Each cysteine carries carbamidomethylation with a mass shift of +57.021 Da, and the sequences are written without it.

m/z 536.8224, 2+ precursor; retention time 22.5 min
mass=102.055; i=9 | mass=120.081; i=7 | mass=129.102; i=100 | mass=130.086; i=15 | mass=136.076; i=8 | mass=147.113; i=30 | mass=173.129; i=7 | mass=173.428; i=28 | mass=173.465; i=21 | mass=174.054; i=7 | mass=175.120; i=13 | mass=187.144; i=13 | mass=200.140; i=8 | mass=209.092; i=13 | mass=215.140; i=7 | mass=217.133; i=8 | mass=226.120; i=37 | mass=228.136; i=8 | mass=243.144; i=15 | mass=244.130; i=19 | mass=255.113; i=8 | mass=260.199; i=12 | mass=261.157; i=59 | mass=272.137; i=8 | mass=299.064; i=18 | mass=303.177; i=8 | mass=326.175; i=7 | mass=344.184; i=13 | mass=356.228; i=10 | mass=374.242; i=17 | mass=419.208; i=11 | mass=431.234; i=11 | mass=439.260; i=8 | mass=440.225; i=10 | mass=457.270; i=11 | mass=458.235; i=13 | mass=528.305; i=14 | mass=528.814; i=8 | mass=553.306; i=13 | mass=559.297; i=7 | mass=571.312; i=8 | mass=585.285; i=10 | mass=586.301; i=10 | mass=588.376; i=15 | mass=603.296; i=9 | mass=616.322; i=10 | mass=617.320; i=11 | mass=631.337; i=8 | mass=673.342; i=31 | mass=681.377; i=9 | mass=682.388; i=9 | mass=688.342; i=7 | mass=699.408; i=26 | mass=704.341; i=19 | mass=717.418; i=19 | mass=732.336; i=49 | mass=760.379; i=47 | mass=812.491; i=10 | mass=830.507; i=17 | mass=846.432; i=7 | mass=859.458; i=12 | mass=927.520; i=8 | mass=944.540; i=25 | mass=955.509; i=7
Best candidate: KNIETLINK
Reliability: secure, 99%
Formula: C47H85N13O15; Calculated mass: 1071.6288 Da; Error: +1.3 ppm; Explained intensity: 47%; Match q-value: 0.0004; Species: Fusobacterium nucleatum; Order not shown by the fragments: T5-L6
Matched peaks: y1 147.11, y2 261.16, y3 374.24, y5 588.38, y6 717.42, y7 830.51, y8 944.54, b2 243.14, b3 356.23, b6 699.41, b7 812.49, y1-18 129.10, y1-17 130.09, y2-17 244.13, y8-17 927.52, b2-17 226.12, b6-17 682.39, parent-17^2 528.31, int. IET-18 326.18, int. IET 344.18, int. IETL 457.27, imm(E) 102.06

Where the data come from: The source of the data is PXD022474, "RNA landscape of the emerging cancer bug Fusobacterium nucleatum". The analysed material came from Fusobacterium nucleatum subsp. nucleatum ATCC 23726. Sample conditions: strain: ATCC 23726. Cleaved with trypsin. Instrument: Orbitrap Fusion (fragmentation by HCD).